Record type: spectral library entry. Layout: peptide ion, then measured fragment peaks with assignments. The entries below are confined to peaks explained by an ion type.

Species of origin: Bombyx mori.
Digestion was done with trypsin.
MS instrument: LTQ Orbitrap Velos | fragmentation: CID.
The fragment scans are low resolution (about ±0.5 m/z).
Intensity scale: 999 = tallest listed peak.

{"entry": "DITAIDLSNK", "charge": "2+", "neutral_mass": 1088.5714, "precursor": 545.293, "m_z": [201.16, 229.10, 261.21, 312.26, 330.37, 348.41, 383.31, 401.32, 443.39, 461.37, 486.40, 496.44, 514.31, 558.45, 559.37, 576.38, 577.23, 629.44, 689.51, 690.47, 724.50, 760.60, 761.55, 829.51, 830.56, 861.58, 862.59], "intensity": [356, 190, 603, 68, 122, 103, 228, 166, 32, 69, 38, 27, 350, 35, 37, 332, 70, 43, 402, 95, 30, 278, 46, 859, 519, 999, 269], "label": ["a2", "b2", "y2", "b3-H2O", "b3", "y3", "b4-H2O", "b4", "y4-H2O", "y4", "a5", "b5-H2O", "b5", "y5-H2O", "y5-NH3", "y5", "y5 M+1", "b6", "y6", "y6 M+1", "b7-H2O", "y7", "y7 M+1", "b8", "b8 M+1", "y8", "y8 M+1"]}
How sure: 99%

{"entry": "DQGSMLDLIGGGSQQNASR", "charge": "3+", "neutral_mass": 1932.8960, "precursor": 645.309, "m_z": [244.20, 262.21, 301.28, 370.25, 447.36, 481.43, 501.28, 575.39, 576.29, 615.42, 703.46, 747.48, 790.52, 845.99, 847.66, 860.54, 904.61, 955.56, 961.55, 962.58, 973.66, 974.73, 1030.64, 1087.69, 1144.66], "intensity": [200, 277, 117, 107, 673, 447, 145, 768, 124, 258, 453, 310, 205, 228, 201, 999, 659, 177, 809, 244, 889, 232, 138, 217, 124], "label": ["b2", "y2", "b3", "b4-H2O", "y4", "y10(2+)", "b5-H2O", "y5", "y5 M+1", "b6-NH3", "y6", "b7", "y7", "y17(2+)", "y8", "b8", "y9", "b9-H2O", "y10", "y10 M+1", "b9", "b9 M+1", "b10", "b11", "b12"]}
How sure: 99%

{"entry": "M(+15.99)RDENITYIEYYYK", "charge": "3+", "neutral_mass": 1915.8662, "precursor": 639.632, "m_z": [310.33, 388.43, 419.28, 429.96, 473.32, 511.57, 628.48, 662.42, 765.51, 766.61, 775.50, 876.56, 878.65, 879.52, 1041.72, 1042.57], "intensity": [305, 181, 104, 152, 185, 210, 100, 242, 552, 167, 490, 485, 999, 286, 843, 481], "label": ["y2", "b6(2+)", "b3", "b7-H2O(2+)", "y3", "b8-H2O(2+)", "y9(2+)", "b5", "y5", "y5 M+1", "b6", "b7", "y6", "y6 M+1", "y7", "y7 M+1"]}
How sure: 99%